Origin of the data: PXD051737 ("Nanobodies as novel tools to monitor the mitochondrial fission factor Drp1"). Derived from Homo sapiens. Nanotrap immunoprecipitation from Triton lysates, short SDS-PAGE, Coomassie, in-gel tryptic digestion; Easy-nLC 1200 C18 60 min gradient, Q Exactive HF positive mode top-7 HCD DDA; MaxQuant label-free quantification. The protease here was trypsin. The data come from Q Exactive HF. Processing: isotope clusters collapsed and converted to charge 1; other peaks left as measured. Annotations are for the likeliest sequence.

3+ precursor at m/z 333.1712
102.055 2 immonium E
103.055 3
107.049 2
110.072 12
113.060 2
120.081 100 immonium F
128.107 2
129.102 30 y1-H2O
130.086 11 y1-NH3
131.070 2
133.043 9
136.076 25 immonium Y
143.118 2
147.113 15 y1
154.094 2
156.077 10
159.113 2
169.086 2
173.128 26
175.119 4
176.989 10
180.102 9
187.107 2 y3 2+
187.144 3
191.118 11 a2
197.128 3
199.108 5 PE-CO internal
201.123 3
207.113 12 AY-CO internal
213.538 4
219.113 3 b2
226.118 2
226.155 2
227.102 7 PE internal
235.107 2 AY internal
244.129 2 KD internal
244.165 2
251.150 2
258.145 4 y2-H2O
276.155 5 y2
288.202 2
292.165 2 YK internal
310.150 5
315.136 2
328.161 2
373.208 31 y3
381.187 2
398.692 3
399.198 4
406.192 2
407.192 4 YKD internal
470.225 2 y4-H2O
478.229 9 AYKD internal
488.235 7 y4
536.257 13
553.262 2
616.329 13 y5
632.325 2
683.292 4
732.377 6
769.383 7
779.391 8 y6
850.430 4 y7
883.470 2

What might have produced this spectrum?
FAYKDPEK - 99%

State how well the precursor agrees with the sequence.
The theoretical m/z is 333.1712, which gives an error of +0.1 ppm.

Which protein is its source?
Structural maintenance of chromosomes protein 2 (SMC2, O95347), residues 508 to 515.